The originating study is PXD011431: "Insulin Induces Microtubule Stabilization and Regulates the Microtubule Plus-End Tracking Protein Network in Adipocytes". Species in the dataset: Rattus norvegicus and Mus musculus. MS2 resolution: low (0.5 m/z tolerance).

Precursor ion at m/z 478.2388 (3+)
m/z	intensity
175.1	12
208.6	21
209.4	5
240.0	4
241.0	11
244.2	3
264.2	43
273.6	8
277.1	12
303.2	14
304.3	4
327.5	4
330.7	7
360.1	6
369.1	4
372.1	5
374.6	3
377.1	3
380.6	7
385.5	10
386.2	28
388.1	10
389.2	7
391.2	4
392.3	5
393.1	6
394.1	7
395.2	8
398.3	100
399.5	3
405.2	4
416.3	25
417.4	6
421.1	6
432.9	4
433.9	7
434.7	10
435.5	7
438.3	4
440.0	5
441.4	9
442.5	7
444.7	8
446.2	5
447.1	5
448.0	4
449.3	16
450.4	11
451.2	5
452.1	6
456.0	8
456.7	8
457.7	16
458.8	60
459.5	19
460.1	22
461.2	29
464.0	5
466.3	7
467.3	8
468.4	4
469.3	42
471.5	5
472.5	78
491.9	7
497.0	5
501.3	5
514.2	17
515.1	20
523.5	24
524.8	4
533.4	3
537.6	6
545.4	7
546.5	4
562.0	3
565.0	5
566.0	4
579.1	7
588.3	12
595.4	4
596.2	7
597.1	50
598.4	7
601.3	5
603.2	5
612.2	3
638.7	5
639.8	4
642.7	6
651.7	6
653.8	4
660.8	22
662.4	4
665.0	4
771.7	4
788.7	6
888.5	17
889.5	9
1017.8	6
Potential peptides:
1. [-17.0265]-QEFEKQDELKR: 99%
PTMs: ammonia loss on the N-terminus
Formula: C62H97N17O22
Monoisotopic mass: 1431.6994 Da
Neutral mass: 1431.695 Da
Labelled peaks: {"175.1": "y1", "303.2": "y2", "416.3": "y3", "208.6": "y3^2+", "545.4": "y4", "330.7": "y5^2+", "395.2": "y6^2+", "458.8": "y7^2+", "523.5": "y8^2+", "597.1": "y9^2+", "441.4": "y10^3+", "241.0": "b2", "388.1": "b3", "888.5": "b7", "444.7": "b7^2+", "514.2": "y8-H2O^2+", "398.3": "y9^3+ or y3-H2O", "588.3": "y9-NH3^2+ or y9-H2O^2+", "472.5": "prec-H2O^3+", "417.4": "y3 13C", "889.5": "b7 13C"}